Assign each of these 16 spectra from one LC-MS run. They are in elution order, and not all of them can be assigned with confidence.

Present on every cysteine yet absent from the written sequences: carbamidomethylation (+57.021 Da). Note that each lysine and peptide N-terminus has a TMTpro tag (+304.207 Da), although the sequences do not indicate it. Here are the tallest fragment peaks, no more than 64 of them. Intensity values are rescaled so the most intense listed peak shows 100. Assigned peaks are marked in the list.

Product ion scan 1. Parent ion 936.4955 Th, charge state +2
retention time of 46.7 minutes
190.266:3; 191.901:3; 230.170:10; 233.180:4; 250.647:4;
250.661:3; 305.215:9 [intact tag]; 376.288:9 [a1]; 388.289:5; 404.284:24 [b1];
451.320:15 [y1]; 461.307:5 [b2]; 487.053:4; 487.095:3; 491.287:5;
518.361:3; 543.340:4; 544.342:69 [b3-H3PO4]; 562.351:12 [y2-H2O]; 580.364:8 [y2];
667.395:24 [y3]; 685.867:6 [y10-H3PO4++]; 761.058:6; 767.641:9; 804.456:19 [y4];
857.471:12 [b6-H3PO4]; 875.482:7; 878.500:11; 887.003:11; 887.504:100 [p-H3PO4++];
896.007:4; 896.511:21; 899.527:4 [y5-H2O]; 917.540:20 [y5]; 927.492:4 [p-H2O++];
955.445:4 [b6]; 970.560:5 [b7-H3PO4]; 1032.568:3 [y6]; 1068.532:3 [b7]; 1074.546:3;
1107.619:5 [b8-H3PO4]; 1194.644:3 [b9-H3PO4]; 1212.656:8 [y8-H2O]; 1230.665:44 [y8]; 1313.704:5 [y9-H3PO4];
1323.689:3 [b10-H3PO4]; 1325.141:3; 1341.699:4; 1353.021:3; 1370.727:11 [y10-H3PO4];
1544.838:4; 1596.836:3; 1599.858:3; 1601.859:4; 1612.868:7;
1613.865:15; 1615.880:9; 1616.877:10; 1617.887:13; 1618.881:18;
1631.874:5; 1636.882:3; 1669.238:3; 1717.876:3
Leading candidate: VGT[+79.9663]PTDIHSEK
Confidence: 95%
Chemical formula: C66[13C]14H133N16[15N]4O28P
Source protein: Ankyrin-2 (Ank2, Q8C8R3)
Taxon: Mus musculus

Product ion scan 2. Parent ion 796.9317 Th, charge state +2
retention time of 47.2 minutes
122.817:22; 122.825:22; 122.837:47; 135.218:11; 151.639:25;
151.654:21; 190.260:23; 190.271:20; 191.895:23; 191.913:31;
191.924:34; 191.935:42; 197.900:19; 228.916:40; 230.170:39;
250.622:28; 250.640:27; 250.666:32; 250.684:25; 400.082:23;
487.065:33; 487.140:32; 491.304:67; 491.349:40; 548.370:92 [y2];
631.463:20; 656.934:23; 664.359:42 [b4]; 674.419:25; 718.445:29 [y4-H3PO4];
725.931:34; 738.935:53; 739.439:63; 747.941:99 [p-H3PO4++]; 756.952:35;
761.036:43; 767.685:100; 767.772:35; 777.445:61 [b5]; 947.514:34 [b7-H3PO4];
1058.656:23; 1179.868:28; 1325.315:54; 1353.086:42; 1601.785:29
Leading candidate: NSSAITS[+79.9663]PK
Confidence: 85%
Chemical formula: C53[13C]14H116N13[15N]4O24P
Source protein: Calcium/calmodulin-dependent protein kinase type II subunit beta (Camk2b, P28652)
Taxon: Mus musculus

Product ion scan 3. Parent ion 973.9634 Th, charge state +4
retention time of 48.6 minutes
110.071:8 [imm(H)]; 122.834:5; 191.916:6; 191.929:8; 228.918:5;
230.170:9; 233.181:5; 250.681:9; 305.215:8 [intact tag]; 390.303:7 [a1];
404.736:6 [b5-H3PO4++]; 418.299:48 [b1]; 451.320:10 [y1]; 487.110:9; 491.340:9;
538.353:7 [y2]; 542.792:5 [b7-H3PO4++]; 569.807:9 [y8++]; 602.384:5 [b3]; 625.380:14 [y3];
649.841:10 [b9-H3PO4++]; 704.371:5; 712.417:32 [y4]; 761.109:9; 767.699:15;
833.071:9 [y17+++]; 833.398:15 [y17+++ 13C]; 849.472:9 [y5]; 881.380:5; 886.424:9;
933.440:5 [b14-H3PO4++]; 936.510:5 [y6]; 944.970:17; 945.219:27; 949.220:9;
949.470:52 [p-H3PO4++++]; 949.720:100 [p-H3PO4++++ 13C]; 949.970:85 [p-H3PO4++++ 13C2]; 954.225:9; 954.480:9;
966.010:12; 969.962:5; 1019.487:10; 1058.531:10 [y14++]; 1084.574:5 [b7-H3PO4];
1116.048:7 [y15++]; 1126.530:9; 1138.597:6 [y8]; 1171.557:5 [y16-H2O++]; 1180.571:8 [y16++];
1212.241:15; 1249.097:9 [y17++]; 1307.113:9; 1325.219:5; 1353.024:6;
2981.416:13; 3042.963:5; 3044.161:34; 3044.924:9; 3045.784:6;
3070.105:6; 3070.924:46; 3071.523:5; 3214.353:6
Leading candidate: LPSHS[+79.9663]FEVDHEDADKDEDTTSHSSSK
Confidence: 95%
Chemical formula: C143[13C]21H254N37[15N]6O63P
Source protein: Dedicator of cytokinesis protein 10 (Dock10, Q8BZN6)
Taxon: Mus musculus

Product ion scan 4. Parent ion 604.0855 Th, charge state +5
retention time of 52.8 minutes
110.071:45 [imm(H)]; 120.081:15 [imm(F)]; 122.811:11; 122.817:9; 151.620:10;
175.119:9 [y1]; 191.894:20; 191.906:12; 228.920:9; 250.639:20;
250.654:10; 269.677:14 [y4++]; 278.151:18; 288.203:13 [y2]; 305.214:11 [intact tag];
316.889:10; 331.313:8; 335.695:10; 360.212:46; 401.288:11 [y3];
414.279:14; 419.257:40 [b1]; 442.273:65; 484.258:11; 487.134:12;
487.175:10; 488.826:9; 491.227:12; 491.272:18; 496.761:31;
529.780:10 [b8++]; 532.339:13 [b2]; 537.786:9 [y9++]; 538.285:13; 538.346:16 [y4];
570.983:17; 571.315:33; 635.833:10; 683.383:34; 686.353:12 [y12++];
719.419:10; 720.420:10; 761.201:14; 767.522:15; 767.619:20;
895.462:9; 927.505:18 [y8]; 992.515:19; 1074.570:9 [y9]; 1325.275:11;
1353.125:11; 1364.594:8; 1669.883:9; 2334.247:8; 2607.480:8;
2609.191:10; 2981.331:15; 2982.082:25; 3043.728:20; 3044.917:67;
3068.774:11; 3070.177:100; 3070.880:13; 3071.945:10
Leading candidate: NLSSASHGPRS[+79.9663]S[+79.9663]PAEFSSSQHLLR
Confidence: 25%
Could also be: NLS[+79.9663]SASHGPRSS[+79.9663]PAEFSSSQHLLR [10%]; NLS[+79.9663]SAS[+79.9663]HGPRSSPAEFSSSQHLLR [10%]; NLS[+79.9663]S[+79.9663]ASHGPRSSPAEFSSSQHLLR [10%]
Too few site-determining ions to place the modification firmly.

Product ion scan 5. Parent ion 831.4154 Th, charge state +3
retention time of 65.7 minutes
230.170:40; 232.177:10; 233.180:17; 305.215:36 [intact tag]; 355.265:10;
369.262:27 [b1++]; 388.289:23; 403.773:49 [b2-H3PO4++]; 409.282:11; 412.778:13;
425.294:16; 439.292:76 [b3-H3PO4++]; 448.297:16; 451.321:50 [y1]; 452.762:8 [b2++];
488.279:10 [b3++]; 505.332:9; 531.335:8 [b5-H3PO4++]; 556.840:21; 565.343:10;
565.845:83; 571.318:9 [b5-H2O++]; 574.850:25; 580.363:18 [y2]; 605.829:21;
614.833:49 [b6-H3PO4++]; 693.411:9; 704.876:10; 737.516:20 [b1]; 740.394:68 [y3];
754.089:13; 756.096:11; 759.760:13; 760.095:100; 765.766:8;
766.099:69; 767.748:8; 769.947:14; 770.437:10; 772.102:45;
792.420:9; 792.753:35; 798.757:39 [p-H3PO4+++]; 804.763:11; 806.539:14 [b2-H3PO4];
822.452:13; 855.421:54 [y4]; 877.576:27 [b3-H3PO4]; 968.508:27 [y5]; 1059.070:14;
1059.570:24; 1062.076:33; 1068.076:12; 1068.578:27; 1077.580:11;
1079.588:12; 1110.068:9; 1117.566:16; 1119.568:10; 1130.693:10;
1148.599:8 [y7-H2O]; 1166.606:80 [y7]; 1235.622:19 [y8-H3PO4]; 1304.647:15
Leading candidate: KS[+79.9663]APSS[+79.9663]PTLDCEK
Confidence: 90%
Could also be: KS[+79.9663]APS[+79.9663]SPTLDCEK [5%]
Too few site-determining ions to place the modification firmly.
Chemical formula: C82[13C]21H175N19[15N]6O38P2S
Source protein: Nuclear distribution protein nudE-like 1 (Ndel1, Q9ERR1)
Taxon: Mus musculus

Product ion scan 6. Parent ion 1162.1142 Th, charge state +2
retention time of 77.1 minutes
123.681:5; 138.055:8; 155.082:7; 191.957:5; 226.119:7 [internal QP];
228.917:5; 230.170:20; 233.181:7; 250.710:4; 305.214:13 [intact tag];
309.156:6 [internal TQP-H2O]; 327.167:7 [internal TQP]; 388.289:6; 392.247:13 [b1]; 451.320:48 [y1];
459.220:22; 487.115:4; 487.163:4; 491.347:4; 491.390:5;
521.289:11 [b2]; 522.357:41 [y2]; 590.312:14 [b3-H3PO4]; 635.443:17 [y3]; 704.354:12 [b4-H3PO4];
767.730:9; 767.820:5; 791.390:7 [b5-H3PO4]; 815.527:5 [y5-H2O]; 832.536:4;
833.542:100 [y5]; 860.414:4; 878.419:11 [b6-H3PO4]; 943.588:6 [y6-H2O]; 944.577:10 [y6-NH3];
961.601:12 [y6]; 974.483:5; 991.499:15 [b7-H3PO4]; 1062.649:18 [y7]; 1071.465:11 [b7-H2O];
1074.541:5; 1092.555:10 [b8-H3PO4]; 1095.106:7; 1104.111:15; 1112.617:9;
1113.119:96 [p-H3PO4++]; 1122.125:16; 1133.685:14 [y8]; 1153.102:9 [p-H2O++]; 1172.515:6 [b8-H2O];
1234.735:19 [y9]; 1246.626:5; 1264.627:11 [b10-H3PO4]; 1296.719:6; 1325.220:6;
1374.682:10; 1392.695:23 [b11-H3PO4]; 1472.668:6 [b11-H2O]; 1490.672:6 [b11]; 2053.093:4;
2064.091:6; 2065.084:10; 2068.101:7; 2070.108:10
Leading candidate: SES[+79.9663]NSSITATQPTLAK
Confidence: 80%
Could also be: SESNS[+79.9663]SITATQPTLAK [15%]
Too few site-determining ions to place the modification firmly.
Source protein: Dystonin (Dst, Q91ZU6)
Taxon: Mus musculus

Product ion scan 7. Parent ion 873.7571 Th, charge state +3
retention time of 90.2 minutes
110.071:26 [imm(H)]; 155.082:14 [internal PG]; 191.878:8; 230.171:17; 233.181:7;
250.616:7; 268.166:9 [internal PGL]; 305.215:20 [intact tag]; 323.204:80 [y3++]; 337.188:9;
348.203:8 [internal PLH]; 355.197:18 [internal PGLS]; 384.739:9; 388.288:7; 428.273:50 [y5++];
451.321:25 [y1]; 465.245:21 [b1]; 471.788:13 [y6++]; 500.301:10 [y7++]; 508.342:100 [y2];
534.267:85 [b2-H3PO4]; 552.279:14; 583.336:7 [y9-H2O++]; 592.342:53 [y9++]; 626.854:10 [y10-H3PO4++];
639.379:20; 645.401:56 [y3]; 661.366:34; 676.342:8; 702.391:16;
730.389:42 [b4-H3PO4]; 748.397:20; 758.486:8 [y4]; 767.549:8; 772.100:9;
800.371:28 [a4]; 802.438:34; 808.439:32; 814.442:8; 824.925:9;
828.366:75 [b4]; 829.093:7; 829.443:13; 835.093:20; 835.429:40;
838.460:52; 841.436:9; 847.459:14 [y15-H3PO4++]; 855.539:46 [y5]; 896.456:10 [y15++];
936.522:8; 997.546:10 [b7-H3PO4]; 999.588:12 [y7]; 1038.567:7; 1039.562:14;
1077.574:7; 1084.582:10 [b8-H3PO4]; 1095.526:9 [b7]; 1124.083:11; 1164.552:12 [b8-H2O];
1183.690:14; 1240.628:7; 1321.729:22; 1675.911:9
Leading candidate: CS[+79.9663]PVPGLSSS[+79.9663]PSGSPLHGK
Confidence: 95%
Chemical formula: C94[13C]14H179N25[15N]4O39P2S
Source protein: BCAS3 microtubule associated cell migration factor (Bcas3, Q8CCN5)
Taxon: Mus musculus

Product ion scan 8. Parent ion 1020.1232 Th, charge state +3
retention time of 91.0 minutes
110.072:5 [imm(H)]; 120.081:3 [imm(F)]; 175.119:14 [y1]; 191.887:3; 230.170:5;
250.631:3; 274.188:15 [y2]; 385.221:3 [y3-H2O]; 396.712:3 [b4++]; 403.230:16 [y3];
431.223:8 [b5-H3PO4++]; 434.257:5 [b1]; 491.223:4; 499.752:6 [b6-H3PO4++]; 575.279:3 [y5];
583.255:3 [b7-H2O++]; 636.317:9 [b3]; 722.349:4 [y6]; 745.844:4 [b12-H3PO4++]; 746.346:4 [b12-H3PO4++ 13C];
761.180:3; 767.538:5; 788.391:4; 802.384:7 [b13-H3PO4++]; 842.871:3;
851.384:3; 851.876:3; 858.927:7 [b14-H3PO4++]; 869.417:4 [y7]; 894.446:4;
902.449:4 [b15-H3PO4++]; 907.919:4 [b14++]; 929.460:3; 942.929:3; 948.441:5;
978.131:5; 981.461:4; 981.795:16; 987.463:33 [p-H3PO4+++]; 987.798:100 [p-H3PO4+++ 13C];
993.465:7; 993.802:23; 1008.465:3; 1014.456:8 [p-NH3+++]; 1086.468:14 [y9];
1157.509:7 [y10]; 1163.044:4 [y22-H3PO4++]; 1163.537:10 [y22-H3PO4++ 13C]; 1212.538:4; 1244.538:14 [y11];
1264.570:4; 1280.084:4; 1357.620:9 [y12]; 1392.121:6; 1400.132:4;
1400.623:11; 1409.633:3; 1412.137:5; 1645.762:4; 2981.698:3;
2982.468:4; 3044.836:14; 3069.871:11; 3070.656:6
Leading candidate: ESDRS[+79.9663]HSGSSSSLLSAGCFFGDEVR
Confidence: 95%
Chemical formula: C117[13C]7H194N35[15N]2O49PS
Source protein: Tectonin beta-propeller repeat-containing protein 1 (Tecpr1, Q80VP0)
Taxon: Mus musculus

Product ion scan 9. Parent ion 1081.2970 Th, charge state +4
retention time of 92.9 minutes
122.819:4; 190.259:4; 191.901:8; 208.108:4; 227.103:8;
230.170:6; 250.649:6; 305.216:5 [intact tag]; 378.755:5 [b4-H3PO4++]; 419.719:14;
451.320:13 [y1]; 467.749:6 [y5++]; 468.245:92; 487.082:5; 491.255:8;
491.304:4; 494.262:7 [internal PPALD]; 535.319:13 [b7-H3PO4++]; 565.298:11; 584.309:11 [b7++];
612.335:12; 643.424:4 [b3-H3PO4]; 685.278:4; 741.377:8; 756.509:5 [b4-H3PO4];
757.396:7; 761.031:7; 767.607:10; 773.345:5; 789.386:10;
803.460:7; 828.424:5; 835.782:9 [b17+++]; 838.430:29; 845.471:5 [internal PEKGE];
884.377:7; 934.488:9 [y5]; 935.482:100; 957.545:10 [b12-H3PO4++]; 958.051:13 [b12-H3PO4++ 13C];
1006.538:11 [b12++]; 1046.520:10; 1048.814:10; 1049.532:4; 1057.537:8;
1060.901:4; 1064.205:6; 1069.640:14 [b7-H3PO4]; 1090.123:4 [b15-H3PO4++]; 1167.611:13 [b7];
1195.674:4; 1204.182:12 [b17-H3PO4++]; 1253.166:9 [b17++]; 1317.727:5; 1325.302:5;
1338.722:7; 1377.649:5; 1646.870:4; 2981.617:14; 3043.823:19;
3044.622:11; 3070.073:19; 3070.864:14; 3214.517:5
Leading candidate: RLS[+79.9663]LTPDPEKGEPPALDPESQGGEAQPPECK
Confidence: 75%
Could also be: RLSLT[+79.9663]PDPEKGEPPALDPESQGGEAQPPECK [15%]
Too few site-determining ions to place the modification firmly.
Source protein: FK506-binding protein 15 (Fkbp15, Q6P9Q6)
Taxon: Mus musculus

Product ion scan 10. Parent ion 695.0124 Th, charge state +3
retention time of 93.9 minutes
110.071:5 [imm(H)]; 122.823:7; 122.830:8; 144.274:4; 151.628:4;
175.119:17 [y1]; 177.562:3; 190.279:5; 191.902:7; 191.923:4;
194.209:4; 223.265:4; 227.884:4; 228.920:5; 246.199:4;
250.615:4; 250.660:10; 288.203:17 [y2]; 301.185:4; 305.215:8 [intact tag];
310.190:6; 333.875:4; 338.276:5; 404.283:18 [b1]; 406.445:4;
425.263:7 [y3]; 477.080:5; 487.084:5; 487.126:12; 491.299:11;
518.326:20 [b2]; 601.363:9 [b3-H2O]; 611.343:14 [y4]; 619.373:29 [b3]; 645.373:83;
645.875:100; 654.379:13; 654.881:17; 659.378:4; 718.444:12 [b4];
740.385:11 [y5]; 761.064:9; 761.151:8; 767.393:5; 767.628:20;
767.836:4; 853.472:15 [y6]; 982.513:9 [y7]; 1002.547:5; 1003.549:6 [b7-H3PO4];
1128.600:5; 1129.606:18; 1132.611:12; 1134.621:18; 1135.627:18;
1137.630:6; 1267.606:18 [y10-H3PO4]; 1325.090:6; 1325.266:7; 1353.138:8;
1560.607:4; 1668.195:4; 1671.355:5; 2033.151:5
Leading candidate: VNTVDS[+79.9663]TELEWHIR
Confidence: 70%
Could also be: VNTVDST[+79.9663]ELEWHIR [25%]
Too few site-determining ions to place the modification firmly.
Source protein: Transmembrane protein 151B (Tmem151b, Q68FE7)
Taxon: Mus musculus

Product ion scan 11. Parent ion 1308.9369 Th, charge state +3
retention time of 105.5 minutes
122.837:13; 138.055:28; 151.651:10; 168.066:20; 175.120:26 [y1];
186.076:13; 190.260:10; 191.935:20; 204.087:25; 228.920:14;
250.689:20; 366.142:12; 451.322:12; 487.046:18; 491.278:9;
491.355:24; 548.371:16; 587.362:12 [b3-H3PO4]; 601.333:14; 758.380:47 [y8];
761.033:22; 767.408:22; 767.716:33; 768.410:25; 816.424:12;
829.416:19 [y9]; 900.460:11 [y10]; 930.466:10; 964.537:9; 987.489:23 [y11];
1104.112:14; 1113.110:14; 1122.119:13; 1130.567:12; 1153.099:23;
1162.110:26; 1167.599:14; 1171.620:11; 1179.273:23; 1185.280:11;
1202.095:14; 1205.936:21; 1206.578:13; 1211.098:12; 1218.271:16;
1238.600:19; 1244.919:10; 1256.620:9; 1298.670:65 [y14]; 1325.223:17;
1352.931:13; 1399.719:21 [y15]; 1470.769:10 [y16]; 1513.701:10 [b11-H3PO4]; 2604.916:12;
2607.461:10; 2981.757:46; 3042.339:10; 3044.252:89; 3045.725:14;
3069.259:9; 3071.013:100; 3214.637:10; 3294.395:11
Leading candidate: RGS[+79.9663]SLEEMT[+79.9663]GVSAGVEGSQQATPTLSAAPAGEAGTR
Confidence: 15%
Could also be: RGSSLEEMTGVS[+79.9663]AGVEGS[+79.9663]QQATPTLSAAPAGEAGTR [10%]; RGS[+79.9663]SLEEMTGVSAGVEGS[+79.9663]QQATPTLSAAPAGEAGTR [10%]; RGS[+79.9663]S[+79.9663]LEEMTGVSAGVEGSQQATPTLSAAPAGEAGTR [10%]
Too few site-determining ions to place the modification firmly.

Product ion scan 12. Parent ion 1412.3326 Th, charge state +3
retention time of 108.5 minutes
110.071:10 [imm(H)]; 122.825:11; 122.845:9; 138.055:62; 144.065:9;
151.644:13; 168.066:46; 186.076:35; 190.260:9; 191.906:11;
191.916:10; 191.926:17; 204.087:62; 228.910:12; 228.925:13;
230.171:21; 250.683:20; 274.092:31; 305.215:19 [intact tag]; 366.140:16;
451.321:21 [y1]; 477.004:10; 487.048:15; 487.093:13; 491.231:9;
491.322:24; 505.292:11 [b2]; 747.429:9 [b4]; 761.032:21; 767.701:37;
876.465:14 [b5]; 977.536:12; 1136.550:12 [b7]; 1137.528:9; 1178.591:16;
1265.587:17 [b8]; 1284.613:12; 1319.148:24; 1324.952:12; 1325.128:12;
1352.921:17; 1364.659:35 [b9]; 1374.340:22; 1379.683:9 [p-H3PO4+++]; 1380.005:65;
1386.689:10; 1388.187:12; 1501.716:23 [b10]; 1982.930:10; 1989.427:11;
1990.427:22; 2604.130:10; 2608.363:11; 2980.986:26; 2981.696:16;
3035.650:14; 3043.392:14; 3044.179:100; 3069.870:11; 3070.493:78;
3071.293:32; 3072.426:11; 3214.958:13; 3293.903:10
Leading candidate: AELEEMEEVHPSDEEEEETKAESFY[+79.9663]QK
Confidence: 60%
Could also be: AELEEMEEVHPS[+79.9663]DEEEEETKAESFYQK [15%]; AELEEMEEVHPSDEEEEETKAES[+79.9663]FYQK [5%]
Too few site-determining ions to place the modification firmly.
Source protein: Microtubule-associated protein 1A (Map1a, Q9QYR6)
Taxon: Mus musculus

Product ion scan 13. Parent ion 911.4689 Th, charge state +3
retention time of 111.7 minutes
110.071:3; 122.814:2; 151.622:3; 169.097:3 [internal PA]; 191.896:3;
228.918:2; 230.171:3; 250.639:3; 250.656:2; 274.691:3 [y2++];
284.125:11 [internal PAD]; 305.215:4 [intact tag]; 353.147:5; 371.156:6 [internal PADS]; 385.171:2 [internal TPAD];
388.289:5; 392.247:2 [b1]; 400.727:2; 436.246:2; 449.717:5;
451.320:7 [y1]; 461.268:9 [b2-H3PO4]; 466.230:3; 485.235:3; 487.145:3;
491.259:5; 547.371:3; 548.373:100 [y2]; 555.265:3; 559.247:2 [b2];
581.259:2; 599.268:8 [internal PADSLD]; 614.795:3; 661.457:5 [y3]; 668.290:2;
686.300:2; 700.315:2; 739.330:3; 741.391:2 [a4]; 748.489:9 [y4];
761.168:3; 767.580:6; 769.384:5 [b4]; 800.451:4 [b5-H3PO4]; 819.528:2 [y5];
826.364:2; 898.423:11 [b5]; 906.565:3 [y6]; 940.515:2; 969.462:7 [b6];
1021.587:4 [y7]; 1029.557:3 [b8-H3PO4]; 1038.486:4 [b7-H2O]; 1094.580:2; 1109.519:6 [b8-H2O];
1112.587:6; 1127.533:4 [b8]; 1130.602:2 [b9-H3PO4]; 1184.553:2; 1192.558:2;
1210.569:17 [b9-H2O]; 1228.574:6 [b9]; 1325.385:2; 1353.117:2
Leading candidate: SS[+79.9663]PLEASATPADSLDSASLPK
Confidence: 98%
Chemical formula: C102[13C]14H193N24[15N]4O44P
Source protein: Rab proteins geranylgeranyltransferase component A 2 (Chml, Q9QZD5)
Taxon: Mus musculus

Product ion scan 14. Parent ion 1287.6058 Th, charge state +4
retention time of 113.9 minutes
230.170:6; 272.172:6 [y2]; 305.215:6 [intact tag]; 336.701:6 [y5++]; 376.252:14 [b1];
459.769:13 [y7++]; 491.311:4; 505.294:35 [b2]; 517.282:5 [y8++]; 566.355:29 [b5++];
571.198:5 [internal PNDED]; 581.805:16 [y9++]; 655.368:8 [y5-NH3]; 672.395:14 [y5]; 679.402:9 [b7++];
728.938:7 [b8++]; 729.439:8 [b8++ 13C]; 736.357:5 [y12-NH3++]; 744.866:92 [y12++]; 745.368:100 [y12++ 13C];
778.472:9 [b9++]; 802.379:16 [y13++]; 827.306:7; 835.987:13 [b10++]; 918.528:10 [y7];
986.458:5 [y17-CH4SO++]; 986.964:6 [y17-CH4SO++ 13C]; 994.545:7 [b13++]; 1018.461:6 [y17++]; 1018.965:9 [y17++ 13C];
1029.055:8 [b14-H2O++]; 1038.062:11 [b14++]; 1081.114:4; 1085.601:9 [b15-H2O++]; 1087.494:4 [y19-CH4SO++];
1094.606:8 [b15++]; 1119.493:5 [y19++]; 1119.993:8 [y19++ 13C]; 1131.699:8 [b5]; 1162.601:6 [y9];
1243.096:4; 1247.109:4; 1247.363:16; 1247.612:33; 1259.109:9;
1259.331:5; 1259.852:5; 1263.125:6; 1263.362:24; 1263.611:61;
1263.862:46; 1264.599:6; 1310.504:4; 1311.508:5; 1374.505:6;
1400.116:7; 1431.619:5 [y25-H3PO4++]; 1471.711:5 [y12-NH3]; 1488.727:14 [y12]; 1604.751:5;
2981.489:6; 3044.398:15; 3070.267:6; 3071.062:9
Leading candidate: AEPPKPEVVDSTESIPVS[+79.9663]DEDSDAM[+15.9949]VDDPNDEDFVPFRPR
Confidence: 75%
Could also be: AEPPKPEVVDSTES[+79.9663]IPVSDEDSDAM[+15.9949]VDDPNDEDFVPFRPR [5%]
Too few site-determining ions to place the modification firmly.

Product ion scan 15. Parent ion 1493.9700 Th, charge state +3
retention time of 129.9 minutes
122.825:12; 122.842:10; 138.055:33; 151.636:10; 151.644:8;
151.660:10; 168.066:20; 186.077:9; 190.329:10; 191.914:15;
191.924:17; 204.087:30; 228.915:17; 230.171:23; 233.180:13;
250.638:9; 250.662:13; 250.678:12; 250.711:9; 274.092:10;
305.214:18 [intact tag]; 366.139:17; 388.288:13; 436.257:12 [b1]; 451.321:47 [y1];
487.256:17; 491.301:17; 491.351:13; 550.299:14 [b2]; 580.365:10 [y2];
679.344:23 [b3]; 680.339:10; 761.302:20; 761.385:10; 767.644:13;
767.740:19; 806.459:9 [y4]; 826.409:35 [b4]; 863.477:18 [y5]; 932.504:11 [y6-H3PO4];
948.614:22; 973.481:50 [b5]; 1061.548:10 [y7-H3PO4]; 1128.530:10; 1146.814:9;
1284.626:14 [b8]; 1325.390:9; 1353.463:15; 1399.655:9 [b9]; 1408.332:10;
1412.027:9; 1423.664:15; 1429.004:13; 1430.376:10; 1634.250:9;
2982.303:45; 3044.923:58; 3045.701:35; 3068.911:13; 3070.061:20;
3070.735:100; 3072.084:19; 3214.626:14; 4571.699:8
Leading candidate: MNEFFPVDDNNEGTDADM[+15.9949]KEDS[+79.9663]DES[+79.9663]GPEEK
Confidence: 75%
Could also be: MNEFFPVDDNNEGT[+79.9663]DADM[+15.9949]KEDSDES[+79.9663]GPEEK [15%]
Too few site-determining ions to place the modification firmly.
Source protein: Mono-ADP ribosylhydrolase 2 (Macrod2, A2AS33)
Taxon: Mus musculus

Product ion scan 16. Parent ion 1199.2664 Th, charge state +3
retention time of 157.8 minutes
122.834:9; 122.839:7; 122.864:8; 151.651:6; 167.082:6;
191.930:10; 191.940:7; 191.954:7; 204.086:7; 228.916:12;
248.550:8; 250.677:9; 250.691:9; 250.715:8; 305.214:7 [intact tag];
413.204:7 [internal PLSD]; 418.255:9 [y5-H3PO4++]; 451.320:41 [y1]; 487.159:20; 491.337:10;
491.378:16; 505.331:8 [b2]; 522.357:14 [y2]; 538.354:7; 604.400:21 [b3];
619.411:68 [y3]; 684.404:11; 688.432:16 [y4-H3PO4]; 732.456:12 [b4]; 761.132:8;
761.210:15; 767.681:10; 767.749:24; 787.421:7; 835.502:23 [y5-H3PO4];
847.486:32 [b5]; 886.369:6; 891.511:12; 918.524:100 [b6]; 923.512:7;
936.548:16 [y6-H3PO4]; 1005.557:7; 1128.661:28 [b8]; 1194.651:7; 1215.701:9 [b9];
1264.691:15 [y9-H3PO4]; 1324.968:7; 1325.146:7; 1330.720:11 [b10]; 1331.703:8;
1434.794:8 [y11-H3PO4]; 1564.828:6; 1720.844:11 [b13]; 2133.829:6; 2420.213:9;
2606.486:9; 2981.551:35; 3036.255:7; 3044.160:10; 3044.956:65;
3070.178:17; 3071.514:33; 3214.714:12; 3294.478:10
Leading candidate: SLVQDAPLSDCTETIEGLAEQTFS[+79.9663]PAK
Confidence: 99%
Chemical formula: C140[13C]14H250N33[15N]4O56PS
Source protein: Alpha-adducin (Add1, E9Q1K3)
Taxon: Mus musculus

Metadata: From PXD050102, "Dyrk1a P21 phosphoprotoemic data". Organism(s): Mus musculus. Sample details: material: whole brain; time: postnatal day 21; extract: phosphopeptide immunoaffinity enrichment. Digestion protease: trypsin. Spectra from Orbitrap Fusion, fragmentation method HCD.